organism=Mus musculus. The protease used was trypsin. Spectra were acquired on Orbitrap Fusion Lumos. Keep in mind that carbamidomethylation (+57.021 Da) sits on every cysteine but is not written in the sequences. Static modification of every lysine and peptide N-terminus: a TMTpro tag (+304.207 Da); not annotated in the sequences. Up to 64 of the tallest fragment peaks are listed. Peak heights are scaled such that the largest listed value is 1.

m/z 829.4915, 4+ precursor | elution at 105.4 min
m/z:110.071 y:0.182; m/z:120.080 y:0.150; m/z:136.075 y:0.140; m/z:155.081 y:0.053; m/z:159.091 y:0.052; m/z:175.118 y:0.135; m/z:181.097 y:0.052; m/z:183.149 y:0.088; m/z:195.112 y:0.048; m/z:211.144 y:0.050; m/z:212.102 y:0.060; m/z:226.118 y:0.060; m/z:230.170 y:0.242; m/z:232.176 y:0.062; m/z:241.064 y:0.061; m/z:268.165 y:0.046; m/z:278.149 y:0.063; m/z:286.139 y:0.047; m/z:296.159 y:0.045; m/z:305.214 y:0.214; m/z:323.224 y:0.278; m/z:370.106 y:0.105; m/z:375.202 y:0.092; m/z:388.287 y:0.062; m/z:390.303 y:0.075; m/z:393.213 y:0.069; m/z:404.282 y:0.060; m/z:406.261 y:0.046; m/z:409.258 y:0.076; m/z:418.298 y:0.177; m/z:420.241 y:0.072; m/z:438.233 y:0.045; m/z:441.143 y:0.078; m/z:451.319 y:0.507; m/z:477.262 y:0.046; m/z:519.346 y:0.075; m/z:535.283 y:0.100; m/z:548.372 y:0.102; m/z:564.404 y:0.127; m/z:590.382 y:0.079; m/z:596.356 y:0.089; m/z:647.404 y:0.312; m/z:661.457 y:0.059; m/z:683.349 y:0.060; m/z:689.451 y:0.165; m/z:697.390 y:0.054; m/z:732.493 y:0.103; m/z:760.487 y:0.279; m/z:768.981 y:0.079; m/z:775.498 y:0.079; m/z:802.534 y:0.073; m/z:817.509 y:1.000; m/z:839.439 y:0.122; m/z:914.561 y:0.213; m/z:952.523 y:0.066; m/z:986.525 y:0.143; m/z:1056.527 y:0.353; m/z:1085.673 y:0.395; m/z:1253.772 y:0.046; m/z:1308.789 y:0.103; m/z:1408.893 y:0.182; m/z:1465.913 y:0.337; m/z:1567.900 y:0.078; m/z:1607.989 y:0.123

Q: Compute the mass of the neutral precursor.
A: Neutral mass = 4 × (m/z − 1.00728) = 3313.937 Da.

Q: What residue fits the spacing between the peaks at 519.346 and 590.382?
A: The peaks are 71.036 apart, matching alanine (A) with residue mass 71.037.

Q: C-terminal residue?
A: Lysine, symbol K.

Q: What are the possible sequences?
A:
* LTAGLGPPPTAAAGLDAAGPLLPGRPQVK, probability 0.99

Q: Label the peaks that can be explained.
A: 817.509 = b6, 451.319 = y1, 1085.673 = y7, 1465.913 = y11, 647.404 = b4, 760.487 = b5, 305.214 = cleaved tag, 914.561 = b7, 1408.893 = y10, 418.298 = b1, 1607.989 = y13, 732.493 = a5, 535.283 = int PPPTAA, 183.149 = int PL-28, 768.981 = y12^2+, 590.382 = b3, 775.498 = y4, 519.346 = b2, 390.303 = a1, 393.213 = int PPPT, 278.149 = int PPT-18, 226.118 = int PQ, 155.081 = int GP, 211.144 = int PL, 195.112 = int PP, 286.139 = int GLD, 268.165 = int LGP, 296.159 = int PPT, 438.233 = int PPTAA

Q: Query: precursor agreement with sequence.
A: Calc. m/z 829.4916, error -0.1 ppm.

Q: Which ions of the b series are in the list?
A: b1, b2, b3, b4, b5, b6 and b7.